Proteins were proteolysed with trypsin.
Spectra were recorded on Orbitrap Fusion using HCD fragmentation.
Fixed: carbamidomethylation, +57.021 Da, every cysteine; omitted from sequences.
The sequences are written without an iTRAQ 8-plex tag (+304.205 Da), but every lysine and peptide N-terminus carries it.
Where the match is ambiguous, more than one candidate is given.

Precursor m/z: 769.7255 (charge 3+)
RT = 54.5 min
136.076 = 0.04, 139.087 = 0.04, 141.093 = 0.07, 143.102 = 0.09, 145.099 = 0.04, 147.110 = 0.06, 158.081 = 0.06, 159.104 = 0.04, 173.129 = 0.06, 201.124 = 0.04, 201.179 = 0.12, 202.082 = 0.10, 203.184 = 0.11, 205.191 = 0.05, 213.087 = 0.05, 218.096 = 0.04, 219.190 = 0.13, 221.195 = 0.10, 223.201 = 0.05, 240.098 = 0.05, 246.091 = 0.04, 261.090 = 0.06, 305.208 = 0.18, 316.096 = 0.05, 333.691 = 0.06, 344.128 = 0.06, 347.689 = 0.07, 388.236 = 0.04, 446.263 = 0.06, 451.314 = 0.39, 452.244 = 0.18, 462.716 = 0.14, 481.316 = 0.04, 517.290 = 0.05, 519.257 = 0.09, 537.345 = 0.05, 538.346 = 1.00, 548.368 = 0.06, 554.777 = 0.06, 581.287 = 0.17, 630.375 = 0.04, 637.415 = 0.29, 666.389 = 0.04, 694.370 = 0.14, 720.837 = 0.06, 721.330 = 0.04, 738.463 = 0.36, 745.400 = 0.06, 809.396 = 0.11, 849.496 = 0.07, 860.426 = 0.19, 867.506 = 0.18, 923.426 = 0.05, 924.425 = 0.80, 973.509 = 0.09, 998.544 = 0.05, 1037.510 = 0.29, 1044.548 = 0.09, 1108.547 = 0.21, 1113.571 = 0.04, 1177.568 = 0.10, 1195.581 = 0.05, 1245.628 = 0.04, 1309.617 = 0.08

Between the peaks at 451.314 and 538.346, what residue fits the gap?
The step is 87.032; serine (S) has residue mass 87.032 and matches it.

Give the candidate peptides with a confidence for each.
M[Oxidation]EIDDLASNMETVSK
Confidence in the match: almost certain

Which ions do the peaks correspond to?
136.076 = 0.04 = unassigned, 139.087 = 0.04 = unassigned, 141.093 = 0.07 = unassigned, 143.102 = 0.09 = unassigned, 145.099 = 0.04 = unassigned, 147.110 = 0.06 = unassigned, 158.081 = 0.06 = unassigned, 159.104 = 0.04 = unassigned, 173.129 = 0.06 = int TV-CO, 201.124 = 0.04 = int TV, 201.179 = 0.12 = unassigned, 202.082 = 0.10 = int SN, 203.184 = 0.11 = unassigned, 205.191 = 0.05 = unassigned, 213.087 = 0.05 = unassigned, 218.096 = 0.04 = int NM-CO, 219.190 = 0.13 = unassigned, 221.195 = 0.10 = unassigned, 223.201 = 0.05 = unassigned, 240.098 = 0.05 = unassigned, 246.091 = 0.04 = int NM, 261.090 = 0.06 = int ME, 305.208 = 0.18 = unassigned, 316.096 = 0.05 = unassigned, 333.691 = 0.06 = unassigned, 344.128 = 0.06 = unassigned, 347.689 = 0.07 = unassigned, 388.236 = 0.04 = unassigned, 446.263 = 0.06 = unassigned, 451.314 = 0.39 = y_1, 452.244 = 0.18 = b_1, 462.716 = 0.14 = unassigned, 481.316 = 0.04 = unassigned, 517.290 = 0.05 = b_2-CH4SO, 519.257 = 0.09 = unassigned, 537.345 = 0.05 = unassigned, 538.346 = 1.00 = y_2, 548.368 = 0.06 = unassigned, 554.777 = 0.06 = unassigned, 581.287 = 0.17 = b_2, 630.375 = 0.04 = b_3-CH4SO, 637.415 = 0.29 = y_3, 666.389 = 0.04 = unassigned, 694.370 = 0.14 = b_3, 720.837 = 0.06 = unassigned, 721.330 = 0.04 = unassigned, 738.463 = 0.36 = y_4, 745.400 = 0.06 = b_4-CH4SO, 809.396 = 0.11 = b_4, 849.496 = 0.07 = y_5-H2O, 860.426 = 0.19 = b_5-CH4SO, 867.506 = 0.18 = y_5, 923.426 = 0.05 = unassigned, 924.425 = 0.80 = b_5, 973.509 = 0.09 = b_6-CH4SO, 998.544 = 0.05 = y_6, 1037.510 = 0.29 = b_6, 1044.548 = 0.09 = b_7-CH4SO, 1108.547 = 0.21 = b_7, 1113.571 = 0.04 = unassigned, 1177.568 = 0.10 = b_8-H2O, 1195.581 = 0.05 = b_8, 1245.628 = 0.04 = unassigned, 1309.617 = 0.08 = b_9